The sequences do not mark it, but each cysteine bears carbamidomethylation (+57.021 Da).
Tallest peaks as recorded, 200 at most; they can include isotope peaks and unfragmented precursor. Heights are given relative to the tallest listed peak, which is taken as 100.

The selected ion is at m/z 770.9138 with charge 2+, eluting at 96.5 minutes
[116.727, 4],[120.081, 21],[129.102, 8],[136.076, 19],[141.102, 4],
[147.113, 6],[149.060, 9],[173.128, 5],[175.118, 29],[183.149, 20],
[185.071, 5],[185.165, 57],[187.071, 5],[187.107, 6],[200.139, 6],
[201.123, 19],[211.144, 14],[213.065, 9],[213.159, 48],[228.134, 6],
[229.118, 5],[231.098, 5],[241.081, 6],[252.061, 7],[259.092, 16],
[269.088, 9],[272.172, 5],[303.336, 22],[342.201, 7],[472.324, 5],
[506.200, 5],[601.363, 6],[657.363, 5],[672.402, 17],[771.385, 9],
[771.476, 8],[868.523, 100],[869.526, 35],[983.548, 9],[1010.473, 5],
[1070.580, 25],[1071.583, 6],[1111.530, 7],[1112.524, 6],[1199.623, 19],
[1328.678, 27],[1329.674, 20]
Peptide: LVEESDPVAELALR, 0.99
PTMs: none
Elemental formula: C67H113N17O24
Precursor error: -0.9 ppm
Explained intensity: 59%
Bonds covered: 9 of 13
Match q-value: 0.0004
Precursor neutral mass: 1539.813 Da
Assigned peaks: y8 868.523; a2 185.165; b2 213.159; y8 isotope 869.526; y1 175.118; y10 1070.580; y11 1199.623; int. VE-CO 201.123; y6 672.402; int. EE 259.092; y9 983.548; b3 342.201; y5 601.363; y10 isotope 1071.583; int. EE-H2O 241.081; int. EE-CO 231.098; y4 472.324; int. VE 229.118

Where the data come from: The proteins were cleaved with trypsin. The data come from Q Exactive HF.